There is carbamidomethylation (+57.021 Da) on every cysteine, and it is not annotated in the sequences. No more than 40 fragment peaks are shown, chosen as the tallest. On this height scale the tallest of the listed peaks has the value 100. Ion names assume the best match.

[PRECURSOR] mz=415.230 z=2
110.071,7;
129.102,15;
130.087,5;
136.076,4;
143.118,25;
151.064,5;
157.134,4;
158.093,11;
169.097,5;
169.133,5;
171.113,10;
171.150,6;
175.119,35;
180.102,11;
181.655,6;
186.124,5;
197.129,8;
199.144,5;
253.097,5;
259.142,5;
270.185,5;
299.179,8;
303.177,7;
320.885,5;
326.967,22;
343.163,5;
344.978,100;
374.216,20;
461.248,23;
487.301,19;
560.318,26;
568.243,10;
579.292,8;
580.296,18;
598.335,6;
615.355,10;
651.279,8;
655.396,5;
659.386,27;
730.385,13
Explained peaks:
y1 +R: 175.119
y3 +AG: 303.177
y4 +A: 374.216
y5 +L: 487.301
y6 +Q: 615.355
y7 +D: 730.385
b3 +VDQ: 343.163
y1-NH3: 158.093
y6-NH3: 598.335
Proposed peptide: VDQLAAGR (confident, 99%)
Elemental formula: C34H60N12O12
Monoisotopic mass: 828.4454 Da
Share of listed intensity explained: 24%
Backbone bonds with an ion: 6 of 7
Source protein: Possible conserved membrane protein (Rv3693, O69661)
Location: 375-382
Species: Mycobacterium tuberculosis
Measured neutral mass: 828.445 Da

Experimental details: The sample was obtained from Mycobacterium tuberculosis H37Rv. Proteins were digested with trypsin. Instrument = Orbitrap Eclipse.